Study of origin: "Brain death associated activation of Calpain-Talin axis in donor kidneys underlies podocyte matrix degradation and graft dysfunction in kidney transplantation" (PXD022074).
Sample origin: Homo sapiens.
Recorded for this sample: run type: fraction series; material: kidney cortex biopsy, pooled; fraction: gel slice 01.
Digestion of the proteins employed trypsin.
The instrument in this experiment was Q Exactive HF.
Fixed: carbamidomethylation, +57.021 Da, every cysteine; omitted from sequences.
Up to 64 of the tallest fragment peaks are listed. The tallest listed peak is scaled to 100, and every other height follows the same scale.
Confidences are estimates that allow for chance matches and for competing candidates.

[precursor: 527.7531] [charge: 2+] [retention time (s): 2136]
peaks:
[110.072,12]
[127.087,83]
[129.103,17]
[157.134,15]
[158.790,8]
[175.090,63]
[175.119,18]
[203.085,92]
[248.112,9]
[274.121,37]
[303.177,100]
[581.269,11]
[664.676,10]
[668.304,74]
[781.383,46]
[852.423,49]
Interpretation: AMALSYDQR (prob. 0.99)
Modified residues: none | Molecular formula: C44H71N13O15S | Precursor error: +0.3 ppm | Share of listed intensity explained: 76% | Cleavages seen: 6 of 8 | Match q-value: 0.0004 | Protein match: Lipopolysaccharide-responsive and beige-like anchor protein (LRBA, P50851) | Location: 2826-2834 | Organism: Homo sapiens | Residues the ladder does not order: A1-M2, Y6-D7
Ion assignments:
175.12: y1
303.18: y2
581.27: y4
668.30: y5
781.38: y6
852.42: y7
203.09: b2
274.12: b3
175.09: a2